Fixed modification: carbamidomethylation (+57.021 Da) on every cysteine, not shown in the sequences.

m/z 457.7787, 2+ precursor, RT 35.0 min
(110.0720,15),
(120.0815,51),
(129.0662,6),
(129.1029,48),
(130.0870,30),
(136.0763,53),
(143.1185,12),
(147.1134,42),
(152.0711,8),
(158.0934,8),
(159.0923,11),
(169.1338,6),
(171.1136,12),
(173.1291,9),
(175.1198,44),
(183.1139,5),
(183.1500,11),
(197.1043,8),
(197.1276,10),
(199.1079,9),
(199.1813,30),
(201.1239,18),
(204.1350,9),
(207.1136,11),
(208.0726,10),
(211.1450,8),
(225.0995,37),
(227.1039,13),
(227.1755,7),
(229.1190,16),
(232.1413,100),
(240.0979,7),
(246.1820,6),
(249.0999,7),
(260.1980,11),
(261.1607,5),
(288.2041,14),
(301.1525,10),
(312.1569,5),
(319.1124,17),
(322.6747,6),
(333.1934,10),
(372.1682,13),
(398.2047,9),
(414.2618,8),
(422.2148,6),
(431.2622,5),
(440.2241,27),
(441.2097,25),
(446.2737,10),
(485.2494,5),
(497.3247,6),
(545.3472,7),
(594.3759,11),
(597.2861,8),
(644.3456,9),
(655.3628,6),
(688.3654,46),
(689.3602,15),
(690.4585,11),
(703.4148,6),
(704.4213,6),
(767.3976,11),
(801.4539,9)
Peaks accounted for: {"y1": 147.11, "y2": 260.20, "y6": 690.46, "y7(2+)": 414.26, "b2": 225.10, "b3": 372.17, "b4": 485.25, "b6": 655.36, "y1-H2O": 129.10, "y1-NH3": 130.09, "a2": 197.10, "imm. H": 110.07, "imm. F": 120.08}
Proposed peptide: SHFIVALK [0.99]
Mods: none | Formula: C44H71N11O10 | Error: +4.7 ppm | Cleavages seen: 6 of 7 | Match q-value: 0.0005 | Observed mass: 913.543 Da | Order not fixed by the main ion series: V5-A6

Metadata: Sample from Homo sapiens. Peptides were produced with trypsin as the protease. Instrument used: Q Exactive. Fragmentation used: HCD.